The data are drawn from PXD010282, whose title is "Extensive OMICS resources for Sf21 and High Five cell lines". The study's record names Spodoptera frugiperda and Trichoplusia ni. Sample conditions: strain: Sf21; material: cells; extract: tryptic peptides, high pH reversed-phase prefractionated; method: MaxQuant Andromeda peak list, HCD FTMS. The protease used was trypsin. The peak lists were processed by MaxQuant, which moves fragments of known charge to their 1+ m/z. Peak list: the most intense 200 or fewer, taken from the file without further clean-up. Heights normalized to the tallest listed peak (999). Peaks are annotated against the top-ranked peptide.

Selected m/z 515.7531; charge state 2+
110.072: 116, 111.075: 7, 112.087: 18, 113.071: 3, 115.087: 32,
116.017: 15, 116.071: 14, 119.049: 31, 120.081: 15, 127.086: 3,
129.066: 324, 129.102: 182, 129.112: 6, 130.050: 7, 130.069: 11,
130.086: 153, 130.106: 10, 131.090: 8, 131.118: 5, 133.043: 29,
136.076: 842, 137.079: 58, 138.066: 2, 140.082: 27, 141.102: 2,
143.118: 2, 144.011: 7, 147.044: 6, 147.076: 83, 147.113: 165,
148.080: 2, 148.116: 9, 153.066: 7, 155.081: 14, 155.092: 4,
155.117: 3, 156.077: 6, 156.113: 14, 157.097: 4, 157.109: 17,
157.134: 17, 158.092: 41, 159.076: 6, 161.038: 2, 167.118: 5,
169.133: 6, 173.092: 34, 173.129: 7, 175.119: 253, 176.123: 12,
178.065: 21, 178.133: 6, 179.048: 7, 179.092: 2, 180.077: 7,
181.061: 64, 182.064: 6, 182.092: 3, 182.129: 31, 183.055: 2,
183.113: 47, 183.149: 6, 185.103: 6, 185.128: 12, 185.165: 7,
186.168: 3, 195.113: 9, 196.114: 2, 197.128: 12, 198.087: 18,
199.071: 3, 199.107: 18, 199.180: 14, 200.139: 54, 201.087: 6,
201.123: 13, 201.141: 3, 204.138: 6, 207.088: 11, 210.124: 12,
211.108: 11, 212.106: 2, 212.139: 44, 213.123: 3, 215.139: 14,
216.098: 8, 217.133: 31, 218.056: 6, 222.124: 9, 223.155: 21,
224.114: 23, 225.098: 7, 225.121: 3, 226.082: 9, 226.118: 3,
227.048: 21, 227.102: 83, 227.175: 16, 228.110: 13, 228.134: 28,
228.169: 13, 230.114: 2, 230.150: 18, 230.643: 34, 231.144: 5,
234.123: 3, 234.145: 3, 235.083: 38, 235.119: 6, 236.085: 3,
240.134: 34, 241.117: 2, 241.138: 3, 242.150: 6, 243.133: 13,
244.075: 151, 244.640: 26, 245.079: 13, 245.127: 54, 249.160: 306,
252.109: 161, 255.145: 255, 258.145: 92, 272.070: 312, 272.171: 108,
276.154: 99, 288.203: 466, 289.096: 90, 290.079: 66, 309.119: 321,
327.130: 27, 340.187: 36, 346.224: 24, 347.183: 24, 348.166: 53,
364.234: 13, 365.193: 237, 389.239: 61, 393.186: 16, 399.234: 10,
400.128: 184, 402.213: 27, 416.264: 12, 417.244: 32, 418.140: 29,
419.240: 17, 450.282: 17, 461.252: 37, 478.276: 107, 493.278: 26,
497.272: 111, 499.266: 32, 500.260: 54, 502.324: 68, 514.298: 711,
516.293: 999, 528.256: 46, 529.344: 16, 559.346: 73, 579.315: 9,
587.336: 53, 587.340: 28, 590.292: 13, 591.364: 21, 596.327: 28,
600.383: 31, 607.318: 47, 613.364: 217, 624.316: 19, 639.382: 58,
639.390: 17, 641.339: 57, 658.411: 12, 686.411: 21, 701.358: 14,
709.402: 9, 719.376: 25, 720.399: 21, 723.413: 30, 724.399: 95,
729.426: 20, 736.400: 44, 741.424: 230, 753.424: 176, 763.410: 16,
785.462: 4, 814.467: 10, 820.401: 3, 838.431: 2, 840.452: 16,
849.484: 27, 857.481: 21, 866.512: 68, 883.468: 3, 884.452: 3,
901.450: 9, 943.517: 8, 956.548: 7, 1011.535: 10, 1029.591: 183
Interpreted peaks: 175.119 is y1 +R, 288.203 is y2 +I, 417.244 is y3 +E, 613.364 is y5 +VP, 741.424 is y6 +Q, 901.450 is y7 +C(cam), 290.079 is b2 +EC(cam), 418.140 is b3 +Q, 157.109 is y1-18, 158.092 is y1-17, 399.234 is y3-18, 497.272 is y4-17, 723.413 is y6-18, 724.399 is y6-17, 272.070 is b2-18, 400.128 is b3-18, 340.187 is internal PEI, 112.087 is imm. R-17, 129.112 is imm. R, 133.043 is imm. C(cam), 176.123 is y1 iso1
Putative peptide: EC(cam)QVPEIR
Est. probability: 0.98
Modifications: carbamidomethylation on C2
Monoisotopic mass: 1029.4913 Da
Intensity explained: 20%
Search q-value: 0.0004
Stretches of unproven order: V4-P5